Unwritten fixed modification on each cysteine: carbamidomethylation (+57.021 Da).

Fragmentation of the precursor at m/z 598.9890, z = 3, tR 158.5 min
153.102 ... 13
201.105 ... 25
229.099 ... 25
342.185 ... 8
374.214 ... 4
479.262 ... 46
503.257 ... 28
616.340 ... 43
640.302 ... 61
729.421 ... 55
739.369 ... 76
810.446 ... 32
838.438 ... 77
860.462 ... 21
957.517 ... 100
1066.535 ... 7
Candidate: RPEQEVVPMLLEQAR
Match confidence: confident, 99%
Alternatives: -
Elemental formula: C77H131N23O24S | Share of listed intensity explained: 98% | Bonds covered: 8 of 14 | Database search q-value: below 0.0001 | Organism: Pseudomonas putida
Matched peaks:
y3	374.214
y4	503.257
y5	616.340
y6	729.421
y7	860.462
y8	957.517
y8(2+)	479.262
b5	640.302
b6	739.369
b7	838.438
b9	1066.535
a7	810.446
int. PM-CO	201.105
int. PM	229.099
int. PML	342.185

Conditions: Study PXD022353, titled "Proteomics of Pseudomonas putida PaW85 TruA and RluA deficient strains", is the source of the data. Sample source (organism): Pseudomonas putida KT2440. Sample conditions: strain: PaW85 (KT2440 isogenic); material: whole cells; genotype: wild type; medium: M9 glucose + casamino acids; time: mid-log phase. Proteins were cut into peptides with trypsin. Mass spectrometer: LTQ Orbitrap XL.